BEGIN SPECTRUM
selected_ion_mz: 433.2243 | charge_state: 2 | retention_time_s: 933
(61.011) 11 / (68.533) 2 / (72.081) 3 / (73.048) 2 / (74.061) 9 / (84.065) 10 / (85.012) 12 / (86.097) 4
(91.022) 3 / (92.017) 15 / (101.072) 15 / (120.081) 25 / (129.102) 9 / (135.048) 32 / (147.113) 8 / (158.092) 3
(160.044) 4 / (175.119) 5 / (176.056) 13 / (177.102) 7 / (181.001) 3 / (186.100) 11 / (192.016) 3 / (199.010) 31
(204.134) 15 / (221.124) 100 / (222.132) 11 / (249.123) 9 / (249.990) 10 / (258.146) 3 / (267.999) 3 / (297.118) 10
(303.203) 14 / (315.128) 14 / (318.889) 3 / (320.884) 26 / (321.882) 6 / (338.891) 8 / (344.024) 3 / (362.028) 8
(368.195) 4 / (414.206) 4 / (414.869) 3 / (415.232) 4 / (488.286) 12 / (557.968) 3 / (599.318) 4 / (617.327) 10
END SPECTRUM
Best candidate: TFEGQVGK (secure, 99%)
Modified residues: none
Theoretical neutral mass: 864.4341 Da
Cleavages seen: 5 of 7
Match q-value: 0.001
Protein match: Cell shape-determining protein (SP_1548, A0A0H2UR15)
Taxon: Streptococcus pneumoniae
Neutral mass: 864.434 Da
Annotated peaks:
72.081 imm(V)
74.061 a1
101.072 imm(Q)
120.081 imm(F)
129.102 y1-H2O
147.113 y1
204.134 y2
249.123 b2
297.118 internal EGQ-H2O
303.203 y3
315.128 internal EGQ
488.286 y5
599.318 y6-H2O
617.327 y6

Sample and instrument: Taxon: Streptococcus pneumoniae TIGR4. Sample details: strain: TIGR4; material: purified 70S ribosome; genotype: wild type; extract: in-gel trypsin digest, three gel slices. Proteolytic enzyme: trypsin. Spectra were acquired on Q Exactive HF.